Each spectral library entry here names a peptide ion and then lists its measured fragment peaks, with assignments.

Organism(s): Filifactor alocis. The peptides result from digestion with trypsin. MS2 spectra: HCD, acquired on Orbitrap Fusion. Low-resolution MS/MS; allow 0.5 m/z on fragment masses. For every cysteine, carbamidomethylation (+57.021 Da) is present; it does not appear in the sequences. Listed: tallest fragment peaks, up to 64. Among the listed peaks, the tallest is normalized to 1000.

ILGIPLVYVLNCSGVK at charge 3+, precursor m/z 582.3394
147.1, 53 <y1+>
183.1, 166
185.1, 49
199.2, 289 <a2+ or b4++>
211.1, 209
227.1, 162 <b2+>
228.1, 51
235.1, 176
263.0, 89
275.0, 53
284.2, 214 <b3+>
303.2, 84 <y3+>
310.1, 284
353.2, 65
369.2, 167 <a4+>
381.1, 75
390.1, 104 <y4+>
397.3, 94 <b4+>
423.3, 57
445.2, 49
452.3, 46
466.3, 47 <a5+>
473.3, 91
480.3, 111
494.4, 140 <b5+>
495.2, 53 <b5+ isotope>
550.2, 153 <y5+>
551.2, 49 <y5+ isotope>
572.3, 93
579.4, 59 <a6+>
586.4, 45
593.3, 209
594.3, 66
603.2, 44
607.4, 191 <b6+>
629.4, 45
643.4, 47
647.4, 41
664.3, 673 <y6+>
665.2, 115 <y6+ isotope>
666.2, 48
675.1, 94 <y12++>
676.1, 38
678.5, 70
706.4, 246 <b7+>
707.4, 84 <b7+ isotope>
742.5, 46
756.4, 139
757.4, 48
760.3, 45
777.3, 1000 <y7+>
778.3, 268 <y7+ isotope>
779.3, 99
841.5, 42
855.5, 64
869.4, 91 <b8+>
870.4, 53 <b8+ isotope>
876.4, 378 <y8+>
877.3, 142 <y8+ isotope>
1039.4, 470 <y9+>
1040.4, 271 <y9+ isotope>
1041.4, 57
1138.5, 155 <y10+>
1139.4, 60 <y10+ isotope>
Confidence: 99%

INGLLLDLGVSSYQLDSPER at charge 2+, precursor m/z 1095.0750
175.1, 221 <y1+>
211.3, 347
227.2, 216
285.1, 552 <b3+>
324.1, 204
370.2, 303 <a4+>
398.2, 710 <b4+>
401.2, 204 <y3+>
429.0, 208
488.3, 434 <y4+>
489.1, 287
495.2, 221
511.4, 286 <b5+>
607.0, 205
715.0, 206
722.6, 222
727.6, 282
730.8, 273
739.3, 342 <b7+>
784.8, 239
796.5, 233
802.4, 208
803.4, 221
813.5, 257
814.3, 225
819.0, 212
855.3, 228
865.7, 233
933.5, 568
934.5, 246
961.9, 223
974.8, 407
982.4, 363
989.1, 413
996.3, 218
1008.5, 211 <b10+>
1016.4, 310
1035.4, 205
1048.5, 231
1052.5, 218
1068.5, 200
1145.6, 219
1159.5, 223
1178.1, 227
1181.4, 1000 <y10+>
1182.4, 599 <y10+ isotope>
1189.3, 200
1192.3, 221
1220.5, 222
1280.5, 203 <y11+>
1319.4, 206
1320.5, 288 <y12-NH3+>
1337.5, 627 <y12+>
1338.5, 969
1450.6, 368 <y13+>
1451.6, 386 <y13+ isotope>
1483.9, 330
1565.6, 421 <y14+>
1566.5, 356 <y14+ isotope>
1625.7, 249
1660.6, 213
1678.6, 207 <y15+>
1679.8, 341
1791.7, 211 <y16+>
Confidence: 99%

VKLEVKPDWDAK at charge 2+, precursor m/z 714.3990
147.1, 295 <y1+>
205.0, 117
215.1, 112
218.1, 998 <y2+>
219.2, 128
228.2, 600 <b2+>
243.0, 180
270.2, 235
323.4, 98
333.1, 115 <y3+>
341.4, 229 <b3+>
342.2, 128
399.2, 293
442.3, 128 <a4+>
470.3, 335 <b4+>
473.1, 96
480.0, 110
481.4, 109
498.3, 208
499.3, 103
514.2, 150
519.2, 282 <y4+>
520.1, 131 <y4+ isotope>
523.5, 130
552.4, 158
558.8, 127
561.2, 122
569.3, 416 <b5+>
585.2, 143
601.0, 906 <y10++>
617.2, 135 <y5-NH3+>
627.6, 97
634.3, 106 <y5+>
641.4, 183 <b11++>
650.4, 112
665.0, 507 <y11++>
666.0, 109
672.7, 97
673.7, 171
680.2, 118
691.4, 113
697.4, 264 <b6+>
705.4, 192 <parent-H2O++>
730.7, 96
731.3, 1000 <y6+>
732.2, 417 <y6+ isotope>
841.3, 120
859.4, 606 <y7+>
860.3, 227 <y7+ isotope>
909.5, 241 <b8+>
958.3, 524 <y8+>
959.5, 281 <y8+ isotope>
982.3, 129
983.4, 195
1013.4, 110
1054.3, 102
1087.4, 837 <y9+>
1088.4, 307 <y9+ isotope>
1182.6, 114 <a10+ or y10-H2O+>
1200.4, 948 <y10+>
1201.4, 573 <y10+ isotope>
1210.6, 425 <b10+>
1211.7, 320 <b10+ isotope>
1281.5, 121 <b11+>
Confidence: 99%

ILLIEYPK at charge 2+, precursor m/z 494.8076
143.0, 101
147.1, 23 <y1+>
171.0, 29
175.0, 66
185.1, 24
199.1, 1000 <a2+>
200.1, 99
213.1, 27
226.2, 102 <y2-H2O+>
227.1, 621 <b2+>
228.2, 59
233.2, 30
234.2, 21
243.1, 23
244.1, 486 <y2+>
245.1, 50
271.1, 22
288.1, 47
295.3, 24
340.1, 64
345.4, 21
356.3, 139
368.1, 34
375.1, 27
387.3, 23
388.2, 21
389.2, 42
406.2, 24
407.1, 204 <y3+>
408.1, 49 <y3+ isotope>
418.4, 23
422.3, 29
449.3, 62
454.0, 28
461.8, 23
469.2, 49
491.4, 62
497.0, 21
501.3, 61
504.5, 20
518.2, 61 <y4-H2O+>
519.2, 76 <y4-NH3+>
520.2, 23 <y4-NH3+ isotope>
536.2, 223 <y4+>
537.1, 54 <y4+ isotope>
562.7, 25
570.5, 21
604.4, 26
611.5, 25
613.3, 27
616.5, 22
630.2, 23
632.3, 39 <y5-NH3+>
637.2, 22
639.3, 40
649.3, 298 <y5+>
650.3, 97 <y5+ isotope>
660.3, 33
745.4, 22 <b6+>
746.4, 21
762.4, 781 <y6+>
763.4, 273 <y6+ isotope>
875.4, 261 <y7+>
876.4, 90 <y7+ isotope>
Confidence: 99%